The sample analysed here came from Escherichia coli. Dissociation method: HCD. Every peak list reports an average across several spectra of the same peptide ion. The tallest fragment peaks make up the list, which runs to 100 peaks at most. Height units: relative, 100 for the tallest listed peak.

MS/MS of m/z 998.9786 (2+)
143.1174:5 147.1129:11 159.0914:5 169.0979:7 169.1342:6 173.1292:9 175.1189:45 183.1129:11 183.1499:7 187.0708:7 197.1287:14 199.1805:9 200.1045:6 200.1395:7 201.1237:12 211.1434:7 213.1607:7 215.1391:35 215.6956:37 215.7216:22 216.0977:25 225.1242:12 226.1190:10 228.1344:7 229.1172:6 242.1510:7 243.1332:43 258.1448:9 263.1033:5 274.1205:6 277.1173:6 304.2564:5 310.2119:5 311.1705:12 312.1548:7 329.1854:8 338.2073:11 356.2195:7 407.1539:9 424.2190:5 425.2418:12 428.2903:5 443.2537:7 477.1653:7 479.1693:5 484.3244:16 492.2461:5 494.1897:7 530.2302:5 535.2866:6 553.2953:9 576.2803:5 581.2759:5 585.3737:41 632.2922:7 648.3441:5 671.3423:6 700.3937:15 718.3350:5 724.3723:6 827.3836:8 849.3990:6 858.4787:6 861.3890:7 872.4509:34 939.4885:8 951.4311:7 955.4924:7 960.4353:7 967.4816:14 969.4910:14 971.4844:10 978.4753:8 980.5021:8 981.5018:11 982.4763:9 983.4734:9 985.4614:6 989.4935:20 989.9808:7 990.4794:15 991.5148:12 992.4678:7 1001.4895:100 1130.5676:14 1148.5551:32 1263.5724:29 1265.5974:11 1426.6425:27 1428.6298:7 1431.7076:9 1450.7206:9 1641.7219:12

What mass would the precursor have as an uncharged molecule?
Multiplying (m/z − 1.00728) by 2 gives a neutral mass of 1995.943 Da.

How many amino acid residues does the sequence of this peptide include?
Peptide length = 17 residues.

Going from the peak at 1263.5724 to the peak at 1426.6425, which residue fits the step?
Peak-to-peak difference 163.0701; matches tyrosine (Y), residue mass 163.0633.

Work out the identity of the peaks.
* 175.1189 = y_1
* 484.3244 = y_4
* 585.3737 = y_5
* 700.3937 = y_6
* 872.4509 = y_8
* 1001.4895 = y_9
* 1148.5551 = y_10
* 1263.5724 = y_11
* 632.2922 = y_11 2+
* 1426.6425 = y_12
* 1641.7219 = y_14
* 243.1332 = b_2
* 356.2195 = b_3
* 443.2537 = b_4
* 849.3990 = b_7
* 983.4734 = y_9-H2O
* 492.2461 = y_9-H2O 2+
* 1130.5676 = y_10-H2O
* 225.1242 = b_2-H2O
* 338.2073 = b_3-H2O
* 425.2418 = b_4-H2O
* 553.2953 = b_5-H2O
* 978.4753 = b_8-H2O
* 215.1391 = a_2
* 989.9808 = p-H2O 2+
* 990.4794 = p-NH3 2+
* 173.1292 = int. LS-CO
* 183.1129 = int. LS-H2O
* 183.1499 = int. PI-CO
* 187.0708 = int. P(+31.99)G
* 201.1237 = int. LS
* 211.1434 = int. PI
* 213.1607 = int. IV
* 216.0977 = int. SQ
* 263.1033 = int. DF
* 277.1173 = int. FP(+31.99)
* 310.2119 = int. PIV
* 311.1705 = int. LSQ-H2O
* 329.1854 = int. LSQ
* 407.1539 = int. QYD
* 494.1897 = int. SQYD

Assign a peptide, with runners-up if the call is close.
  ELLSQYDFP(+31.99)GDDTPIVR | 0.99

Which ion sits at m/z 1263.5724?
At m/z 1263.5724 the ion is y_11, which denotes the last 11 residues (DFPGDDTPIVR), charge 1+.

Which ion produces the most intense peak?
At m/z 1001.4895 the ion is y_9, which denotes the last 9 residues (PGDDTPIVR), charge 1+.

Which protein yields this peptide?
Elongation factor Tu 2 (tufB, P0CE48), residues 156 to 172 (not unique: other genes encoding it, 1).